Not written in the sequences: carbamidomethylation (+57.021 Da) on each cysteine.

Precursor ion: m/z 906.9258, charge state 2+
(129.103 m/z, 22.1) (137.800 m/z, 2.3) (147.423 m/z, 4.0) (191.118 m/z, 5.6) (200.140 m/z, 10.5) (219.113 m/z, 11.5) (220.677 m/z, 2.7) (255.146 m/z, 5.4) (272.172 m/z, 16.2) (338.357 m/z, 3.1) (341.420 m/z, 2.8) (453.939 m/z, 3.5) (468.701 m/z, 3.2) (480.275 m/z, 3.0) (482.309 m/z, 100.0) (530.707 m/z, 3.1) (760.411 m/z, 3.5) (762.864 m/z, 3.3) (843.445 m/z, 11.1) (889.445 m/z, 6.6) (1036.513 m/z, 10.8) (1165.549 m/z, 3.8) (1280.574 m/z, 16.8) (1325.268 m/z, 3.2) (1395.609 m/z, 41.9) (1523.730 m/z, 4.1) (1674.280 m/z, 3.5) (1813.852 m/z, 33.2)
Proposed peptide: FAAKDDEFEYDPIPR
Confidence: 0.99
Chemical formula: C83H117N19O27
Calculated mass: 1811.8366 Da
Precursor mass error: +0.2 ppm
Bonds covered: 8 of 14
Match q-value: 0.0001
Source protein: 18S rRNA (pseudouridine-N1)-methyltransferase (LOC113492521, A0A7E5VBY9)
Residues: 7-21
Observed mass: 1811.837 Da
Order not shown by the fragments: F1-A2, A3-K4, E9-D11, P12-I13, P14-R15
Annotation:
482.31  y4
1395.61  y11
1280.57  y10
272.17  y2
219.11  b2
1036.51  y8
200.14  internal-AK
889.45  y7
191.12  a2
255.15  y2-NH3
1165.55  y9

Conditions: Species listed for the study: Spodoptera frugiperda and Trichoplusia ni. The proteins were cleaved with trypsin. Fragment peaks have been charge-reduced to 1+ wherever their charge could be determined.